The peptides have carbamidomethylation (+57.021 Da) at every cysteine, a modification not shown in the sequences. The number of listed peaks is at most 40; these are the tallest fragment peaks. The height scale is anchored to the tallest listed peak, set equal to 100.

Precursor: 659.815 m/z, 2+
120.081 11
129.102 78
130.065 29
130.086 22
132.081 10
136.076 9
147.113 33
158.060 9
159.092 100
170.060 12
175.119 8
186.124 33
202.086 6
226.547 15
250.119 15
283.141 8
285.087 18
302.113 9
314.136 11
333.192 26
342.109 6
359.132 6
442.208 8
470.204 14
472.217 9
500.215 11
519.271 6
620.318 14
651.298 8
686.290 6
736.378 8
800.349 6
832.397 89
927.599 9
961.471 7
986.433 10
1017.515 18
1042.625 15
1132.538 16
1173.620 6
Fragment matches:
- 129.102: y1-H2O
- 130.086: y1-NH3
- 147.113: y1
- 159.092: Imm-W
- 186.124: GK internal
- 302.113: b2
- 314.136: PDT internal
- 333.192: y2
- 359.132: b3
- 470.204: b4-NH3
- 500.215: PDTW internal
- 519.271: y3
- 620.318: y4
- 651.298: parent-NH3++
- 686.290: PDTWW internal
- 800.349: b7
- 832.397: y6
- 986.433: b8
- 1017.515: y8
- 1132.538: y9
ID: WDGKPDTWWK
P(correct): 99%
Also possible: none
Bond coverage: 8 of 9; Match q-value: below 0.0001; Measured neutral mass: 1317.615 Da; Cleavage: one end was not made by the enzyme; Order not shown by the fragments: P5-D6

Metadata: Sample organism: Fervidobacterium pennivorans DSM 9078. Conditions of this sample: strain: DSM 9078; genome: CP003260. The proteins were cleaved with trypsin. MS/MS acquired on Orbitrap Exploris 480.